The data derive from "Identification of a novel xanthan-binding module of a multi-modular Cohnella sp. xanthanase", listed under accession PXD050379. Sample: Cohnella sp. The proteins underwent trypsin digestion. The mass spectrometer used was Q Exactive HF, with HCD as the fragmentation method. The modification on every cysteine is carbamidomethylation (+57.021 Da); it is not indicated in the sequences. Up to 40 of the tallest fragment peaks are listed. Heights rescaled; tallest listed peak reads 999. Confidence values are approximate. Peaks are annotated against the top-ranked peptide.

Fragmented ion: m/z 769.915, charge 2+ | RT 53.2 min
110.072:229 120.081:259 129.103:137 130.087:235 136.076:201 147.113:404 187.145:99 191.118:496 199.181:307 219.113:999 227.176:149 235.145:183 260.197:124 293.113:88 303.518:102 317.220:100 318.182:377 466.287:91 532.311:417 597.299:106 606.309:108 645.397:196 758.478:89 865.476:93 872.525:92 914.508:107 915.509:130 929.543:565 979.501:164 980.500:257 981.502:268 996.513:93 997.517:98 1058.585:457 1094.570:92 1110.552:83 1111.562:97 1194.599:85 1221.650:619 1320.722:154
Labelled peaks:
- 147.11: y1
- 260.20: y2
- 317.22: y3
- 532.31: y5
- 645.40: y6
- 758.48: y7
- 872.53: y8
- 929.54: y9
- 1058.59: y10
- 1221.65: y11
- 1320.72: y12
- 219.11: b2
- 318.18: b3
- 129.10: y1-18
- 130.09: y1-17
- 191.12: a2
- 199.18: int. LI-28
- 227.18: int. LI
- 293.11: int. YE
- 120.08: imm(F)
- 136.08: imm(Y)
Rank 1: AFVYEGNLISQGLK [99%]
Theoretical neutral mass: 1537.8140 Da | Explained intensity: 72% | Backbone bonds with an ion: 11 of 13 | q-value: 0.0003 | Observed mass: 1537.815 Da | Order not shown by the fragments: A1-F2, S10-Q11